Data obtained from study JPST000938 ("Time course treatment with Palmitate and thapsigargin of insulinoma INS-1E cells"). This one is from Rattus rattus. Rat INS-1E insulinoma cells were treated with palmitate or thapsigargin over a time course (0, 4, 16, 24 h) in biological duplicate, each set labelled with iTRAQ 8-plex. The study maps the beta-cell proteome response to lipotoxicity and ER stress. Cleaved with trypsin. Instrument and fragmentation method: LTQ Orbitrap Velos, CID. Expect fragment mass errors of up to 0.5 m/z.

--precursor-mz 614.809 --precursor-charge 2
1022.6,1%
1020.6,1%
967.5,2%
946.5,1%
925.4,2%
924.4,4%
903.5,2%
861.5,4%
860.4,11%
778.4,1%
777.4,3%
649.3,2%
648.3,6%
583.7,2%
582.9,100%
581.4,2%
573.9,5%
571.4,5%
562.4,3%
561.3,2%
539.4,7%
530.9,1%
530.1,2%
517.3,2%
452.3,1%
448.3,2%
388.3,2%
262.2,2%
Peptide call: [+304.2054]-M[+15.9949]ESLGERS (confidence 0.90)
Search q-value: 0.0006
Protein: Isoform 2 of Glutaminase kidney isoform, mitochondrial (Gls, P13264-2)
Position in protein: 596-603
Neutral mass: 1227.603 Da
Peak labels: y6 648.3, y7 777.4, b7++ 562.4, b2 581.4, y2 262.2, y6 M+1 649.3, b6 967.5, y7 M+1 778.4, b1 452.3